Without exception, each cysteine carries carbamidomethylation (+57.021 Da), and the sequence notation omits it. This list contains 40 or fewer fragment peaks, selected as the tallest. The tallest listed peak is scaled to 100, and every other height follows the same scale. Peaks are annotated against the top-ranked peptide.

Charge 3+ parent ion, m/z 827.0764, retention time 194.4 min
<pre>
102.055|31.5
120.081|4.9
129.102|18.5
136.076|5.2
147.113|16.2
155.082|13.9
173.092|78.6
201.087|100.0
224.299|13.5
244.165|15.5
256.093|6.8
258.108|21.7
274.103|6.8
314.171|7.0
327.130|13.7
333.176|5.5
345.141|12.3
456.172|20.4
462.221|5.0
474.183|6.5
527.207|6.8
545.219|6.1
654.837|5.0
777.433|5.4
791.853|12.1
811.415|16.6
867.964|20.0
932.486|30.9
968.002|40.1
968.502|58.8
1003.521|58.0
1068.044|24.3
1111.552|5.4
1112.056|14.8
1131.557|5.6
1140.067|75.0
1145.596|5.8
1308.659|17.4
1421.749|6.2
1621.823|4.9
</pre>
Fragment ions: y(1) = 147.113; y(3) = 333.176; y(4) = 462.221; y(10) = 1145.596; y(11) = 1308.659; y(11)++ = 654.837; y(12) = 1421.749; y(14) = 1621.823; y(14)++ = 811.415; y(15)++ = 867.964; y(16)++ = 932.486; y(17)++ = 968.002; y(18)++ = 1003.521; y(19)++ = 1068.044; y(20)++ = 1111.552; y(21)++ = 1140.067; b(2) = 201.087; b(3) = 258.108; b(4) = 345.141; b(5) = 474.183; b(6) = 545.219; y(1)-H2O = 129.102; y(21)-NH3++ = 1131.557; b(4)-H2O = 327.130; b(5)-H2O = 456.172; b(6)-H2O = 527.207; a(2) = 173.092; internal-EGS-H2O = 256.093; internal-EGS = 274.103; internal-AEL = 314.171; imm E = 102.055; imm Y = 136.076; y(17)++ 13C = 968.502
ID: AEGSEAAELAEIYAKLEEIEADK
Reliability: 99%
Monoisotopic mass: 2478.2013 Da | Cleavages seen: 14 of 22 | Measured neutral mass: 2478.207 Da

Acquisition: Sample source (organism): Homo sapiens. Sample conditions: material: cells; strain: 143B.TK- and its rho0 derivative (mixed); method: SILAC labelling, Q Exactive; silac mix: rho0 cells versus parental 143B.TK- cells; extract: TiO2 phosphopeptide enrichment. Protease used: trypsin. Fragmentation by HCD.